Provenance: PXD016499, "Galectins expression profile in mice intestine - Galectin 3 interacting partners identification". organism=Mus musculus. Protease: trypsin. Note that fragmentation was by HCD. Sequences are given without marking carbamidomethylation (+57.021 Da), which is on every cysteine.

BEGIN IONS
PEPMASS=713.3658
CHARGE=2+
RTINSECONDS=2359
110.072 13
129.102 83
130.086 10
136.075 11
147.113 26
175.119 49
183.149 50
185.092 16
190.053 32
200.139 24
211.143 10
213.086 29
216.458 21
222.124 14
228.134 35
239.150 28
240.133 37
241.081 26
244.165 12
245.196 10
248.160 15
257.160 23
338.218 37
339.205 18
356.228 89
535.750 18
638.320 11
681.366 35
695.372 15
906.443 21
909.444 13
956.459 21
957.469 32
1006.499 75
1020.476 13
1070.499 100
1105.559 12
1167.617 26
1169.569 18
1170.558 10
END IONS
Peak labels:
129.102  y1-H2O
130.086  y1-NH3
147.113  y1
239.150  b2-H2O
240.133  b2-NH3
248.160  y2
257.160  b2
338.218  b3-H2O
339.205  b3-NH3
356.228  b3
535.750  y9^2
681.366  precursor-CH4SO^2
909.444  y8-CH4SO
1006.499  y9-CH4SO
1070.499  y9
1169.569  y10
Rank 1: KQVPCFASM[Oxidation]LTK
Match probability: 0.90
Other candidates: none close
Calculated monoisotopic mass: 1424.7156 Da
Intensity explained: 55%
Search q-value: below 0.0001
Species: Mus musculus
Order not shown by the fragments: K1-Q2, P4-L10